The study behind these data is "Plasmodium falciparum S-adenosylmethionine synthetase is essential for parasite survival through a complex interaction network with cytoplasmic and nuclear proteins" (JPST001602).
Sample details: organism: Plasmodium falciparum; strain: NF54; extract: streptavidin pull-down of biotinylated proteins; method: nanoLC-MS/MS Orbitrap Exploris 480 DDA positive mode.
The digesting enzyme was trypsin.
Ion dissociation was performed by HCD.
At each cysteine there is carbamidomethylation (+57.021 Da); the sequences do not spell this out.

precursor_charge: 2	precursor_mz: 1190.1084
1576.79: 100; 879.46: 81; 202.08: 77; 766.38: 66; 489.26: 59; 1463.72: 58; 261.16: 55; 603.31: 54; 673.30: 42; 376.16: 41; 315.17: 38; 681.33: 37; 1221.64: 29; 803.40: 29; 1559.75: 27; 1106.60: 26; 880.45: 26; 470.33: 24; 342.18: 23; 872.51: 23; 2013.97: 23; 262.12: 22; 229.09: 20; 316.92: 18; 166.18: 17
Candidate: SNIFNNILNENNILYNDINK - 0.99
Modifications: none | Elemental formula: C104H163N29O35 | Residues the ladder does not order: S1-N2, F4-I7, N9-N11, N12-I13, D17-I18, N19-K20
Marked peaks:
1576.79,y13
879.46,y7
202.08,b2
766.38,y6
489.26,y4
1463.72,y12
261.16,y2
603.31,y5
673.30,b6-NH3
376.16,FNN internal
315.17,b3
803.40,b7
1559.75,y13-NH3
1106.60,y9
342.18,NNI internal
262.12,FN internal
229.09,NN internal